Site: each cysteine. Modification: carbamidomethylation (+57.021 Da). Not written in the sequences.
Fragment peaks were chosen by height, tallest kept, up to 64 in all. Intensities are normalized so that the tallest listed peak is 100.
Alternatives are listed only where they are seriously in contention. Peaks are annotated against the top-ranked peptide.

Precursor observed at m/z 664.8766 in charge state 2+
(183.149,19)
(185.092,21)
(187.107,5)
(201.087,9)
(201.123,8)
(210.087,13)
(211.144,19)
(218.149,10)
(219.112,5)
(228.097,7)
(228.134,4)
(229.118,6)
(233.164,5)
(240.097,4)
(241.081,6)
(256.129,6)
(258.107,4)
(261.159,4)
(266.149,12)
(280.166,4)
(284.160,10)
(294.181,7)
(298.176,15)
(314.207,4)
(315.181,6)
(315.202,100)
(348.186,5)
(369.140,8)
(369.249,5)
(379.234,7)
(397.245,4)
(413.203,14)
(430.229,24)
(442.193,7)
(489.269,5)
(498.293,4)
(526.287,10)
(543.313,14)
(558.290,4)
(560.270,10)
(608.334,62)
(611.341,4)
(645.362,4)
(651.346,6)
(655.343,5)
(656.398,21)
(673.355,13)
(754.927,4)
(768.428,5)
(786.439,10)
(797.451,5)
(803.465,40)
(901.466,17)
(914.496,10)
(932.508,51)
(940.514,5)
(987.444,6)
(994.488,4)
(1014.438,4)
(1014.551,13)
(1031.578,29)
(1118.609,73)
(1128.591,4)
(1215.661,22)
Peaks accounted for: 183.149 = a2 | 185.092 = PS internal | 187.107 = SV internal | 201.123 = y2-NH3 | 211.144 = b2 | 218.149 = y2 | 229.118 = VE internal | 233.164 = FL-CO internal | 261.159 = FL internal | 266.149 = PSV-H2O internal | 280.166 = b3-H2O | 284.160 = PSV internal | 298.176 = b3 | 315.202 = y3 | 369.249 = a4 | 379.234 = b4-H2O | 397.245 = b4 | 413.203 = y4-NH3 | 430.229 = y4 | 489.269 = VEFL internal | 498.293 = a5 | 526.287 = b5 | 543.313 = y5 | 560.270 = PSVEF internal | 608.334 = y11++ | 645.362 = a6 | 655.343 = b6-H2O | 656.398 = y6 | 673.355 = b6 | 768.428 = b7-H2O | 786.439 = b7 | 803.465 = y7 | 914.496 = y8-H2O | 932.508 = y8 | 1014.551 = b9 | 1031.578 = y9 | 1118.609 = y10 | 1215.661 = y11
Putative IDs:
- LPSVEFLIDPAK | very strong, 99%
Molecular formula: C63H101N13O18 | Calculated monoisotopic mass: 1327.7388 Da | Precursor mass error: -0.1 ppm | Share of listed intensity explained: 81% | Cleavages seen: 10 of 11 | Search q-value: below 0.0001 | Species: Chaetomium thermophilum | Precursor neutral mass: 1327.739 Da | Residues the ladder does not order: A11-K12

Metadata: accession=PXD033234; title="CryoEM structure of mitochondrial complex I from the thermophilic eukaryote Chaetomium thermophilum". The sample material stems from Thermochaetoides thermophila. Sample details: material: purified mitochondrial complex I. Peptides were produced with trypsin as the protease. Mass spectrometer: Orbitrap Fusion Lumos. Fragmentation method: HCD.